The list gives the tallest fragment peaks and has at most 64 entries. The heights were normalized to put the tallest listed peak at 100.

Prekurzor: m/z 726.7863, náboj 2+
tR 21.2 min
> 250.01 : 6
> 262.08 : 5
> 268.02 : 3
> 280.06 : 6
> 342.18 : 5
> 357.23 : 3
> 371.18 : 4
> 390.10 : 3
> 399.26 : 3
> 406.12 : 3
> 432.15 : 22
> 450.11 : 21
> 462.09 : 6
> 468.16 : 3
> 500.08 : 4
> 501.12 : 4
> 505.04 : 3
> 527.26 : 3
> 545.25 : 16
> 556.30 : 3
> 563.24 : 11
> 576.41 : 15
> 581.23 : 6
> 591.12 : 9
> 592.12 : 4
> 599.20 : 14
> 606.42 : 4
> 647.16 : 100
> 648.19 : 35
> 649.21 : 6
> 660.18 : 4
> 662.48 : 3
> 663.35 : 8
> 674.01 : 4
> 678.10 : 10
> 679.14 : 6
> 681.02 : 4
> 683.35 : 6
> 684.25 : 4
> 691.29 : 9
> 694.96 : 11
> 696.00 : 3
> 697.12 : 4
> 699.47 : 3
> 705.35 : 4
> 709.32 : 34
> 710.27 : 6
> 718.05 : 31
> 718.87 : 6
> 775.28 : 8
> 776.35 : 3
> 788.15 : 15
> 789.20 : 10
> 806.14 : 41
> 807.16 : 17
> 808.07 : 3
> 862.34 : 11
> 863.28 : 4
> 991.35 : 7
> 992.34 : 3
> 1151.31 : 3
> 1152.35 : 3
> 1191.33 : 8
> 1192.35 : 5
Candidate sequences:
1. DWC(+57.02)ESQPC(+57.02)QSR 99%
Mods: carbamidomethylation on C3 and carbamidomethylation on C8
Formula: C57H85N19O22S2
Precursor mass error: +1.5 ppm
Explained intensity: 61%
Cleavages seen: 7 of 10
Residues the ladder does not order: D1-W2, P7-C8, S10-R11
Peak assignments:
y5	647.16
b6	806.14
y5 isotope	648.19
prec-18^2	718.05
y7^2	432.15
b6 isotope	807.16
y9^2	576.41
b6-18	788.15
y7	862.34
a4	563.24
b5	678.10
b4	591.12
b9	1191.33
y6	775.28
y8	991.35
b3	462.09
y2	262.08
b9 isotope	1192.35
y7 isotope	863.28
b5-18	660.18
b4 isotope	592.12
y8 isotope	992.34
y6 isotope	776.35
y3	390.10
y9	1151.31
y9 isotope	1152.35

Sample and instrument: The sample: run type: standard; material: synthetic tryptic peptide pool. The mass spectrometer used was Orbitrap Fusion ETD, with CID as the fragmentation method. The fragment scans are low resolution (about ±0.5 m/z). Material: synthetic peptides.